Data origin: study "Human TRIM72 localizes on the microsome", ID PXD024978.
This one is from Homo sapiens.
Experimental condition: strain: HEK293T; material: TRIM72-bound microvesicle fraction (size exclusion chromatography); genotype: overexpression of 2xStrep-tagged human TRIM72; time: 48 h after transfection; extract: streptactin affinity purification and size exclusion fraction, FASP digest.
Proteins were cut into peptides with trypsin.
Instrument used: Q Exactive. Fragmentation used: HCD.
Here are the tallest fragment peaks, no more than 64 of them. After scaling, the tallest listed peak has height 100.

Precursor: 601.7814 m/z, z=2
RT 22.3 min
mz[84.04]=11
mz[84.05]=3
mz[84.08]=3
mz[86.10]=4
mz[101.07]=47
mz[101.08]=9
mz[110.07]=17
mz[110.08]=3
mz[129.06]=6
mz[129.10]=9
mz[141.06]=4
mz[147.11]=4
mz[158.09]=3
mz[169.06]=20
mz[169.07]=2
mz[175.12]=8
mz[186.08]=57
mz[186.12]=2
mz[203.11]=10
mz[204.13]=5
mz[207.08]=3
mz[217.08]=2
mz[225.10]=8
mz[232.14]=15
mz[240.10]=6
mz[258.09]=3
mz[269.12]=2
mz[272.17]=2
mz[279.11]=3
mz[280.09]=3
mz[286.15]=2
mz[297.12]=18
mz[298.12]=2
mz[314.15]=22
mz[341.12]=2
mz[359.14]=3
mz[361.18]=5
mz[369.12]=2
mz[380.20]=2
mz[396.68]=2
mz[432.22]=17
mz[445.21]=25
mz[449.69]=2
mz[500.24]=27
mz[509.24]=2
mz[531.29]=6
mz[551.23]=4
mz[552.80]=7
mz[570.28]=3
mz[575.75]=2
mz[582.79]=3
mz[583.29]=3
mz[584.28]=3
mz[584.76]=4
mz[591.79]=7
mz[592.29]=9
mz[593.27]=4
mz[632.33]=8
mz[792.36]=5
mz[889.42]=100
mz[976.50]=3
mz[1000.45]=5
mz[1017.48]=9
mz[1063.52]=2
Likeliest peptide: GQQPC[Carbamidomethyl]TVAEGR, confident
PTMs: carbamidomethylation on C5
Formula: C47H79N17O18S
Theoretical neutral mass: 1201.5510 Da
Explained intensity: 72%
Backbone bonds with an ion: 9 of 10
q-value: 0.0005
Protein's organism: Homo sapiens
Neutral mass: 1201.548 Da
Peak assignments:
- Imm-E-H2O, 84.04
- Imm-Q, 101.07
- a2, 158.09
- b2-NH3, 169.06
- y1, 175.12
- b2, 186.08
- y2, 232.14
- int. PC[Carbamidomethyl], 258.09
- a3, 286.15
- b3-NH3, 297.12
- b3, 314.15
- int. PC[Carbamidomethyl]T-H2O, 341.12
- int. PC[Carbamidomethyl]T, 359.14
- y3, 361.18
- y7²⁺, 396.68
- y4, 432.22
- y8²⁺, 445.21
- y9-H2O²⁺, 500.24
- y9²⁺, 509.24
- y5, 531.29
- precursor-NH3²⁺, 593.27
- y6, 632.33
- y7, 792.36
- y8, 889.42
- y9-NH3, 1000.45
- y9, 1017.48